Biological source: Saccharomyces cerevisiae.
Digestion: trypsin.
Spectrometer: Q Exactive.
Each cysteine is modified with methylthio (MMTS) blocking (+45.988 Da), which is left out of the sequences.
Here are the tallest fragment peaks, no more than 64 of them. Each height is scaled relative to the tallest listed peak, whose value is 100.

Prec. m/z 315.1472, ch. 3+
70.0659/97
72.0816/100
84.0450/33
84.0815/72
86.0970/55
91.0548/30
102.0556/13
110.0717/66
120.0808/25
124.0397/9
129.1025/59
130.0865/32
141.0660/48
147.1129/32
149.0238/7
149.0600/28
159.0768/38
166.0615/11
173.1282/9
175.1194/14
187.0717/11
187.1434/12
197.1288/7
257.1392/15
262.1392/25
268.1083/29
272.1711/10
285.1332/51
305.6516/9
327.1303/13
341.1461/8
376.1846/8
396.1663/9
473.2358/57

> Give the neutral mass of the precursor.
From (m/z − 1.00728) × 3 we get 942.420 Da.

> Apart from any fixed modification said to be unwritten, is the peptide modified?
No, there is none to report.

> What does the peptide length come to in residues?
Number of residues: 8.

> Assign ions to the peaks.
ion	m/z
y1 +K	147.1129
y2 +D	262.1392
y3 +N	376.1846
y4 +P	473.2358
y5++ +H	305.6516
b2 +GE	187.0717
y1-H2O	129.1025
y1-NH3	130.0865
a2	159.0768
int(PND)	327.1303
imm(P)	70.0659
imm(E-H2O)	84.0450
imm(K-NH3)	84.0815
imm(E)	102.0556
imm(H)	110.0717
imm(F)	120.0808

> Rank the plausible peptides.
GEFHPNDK
Estimated probability: 99%
Alternatives: nothing close

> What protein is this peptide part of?
Protein RCR1 (RCR1, P38212), residues 123 to 130.

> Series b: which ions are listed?
b2.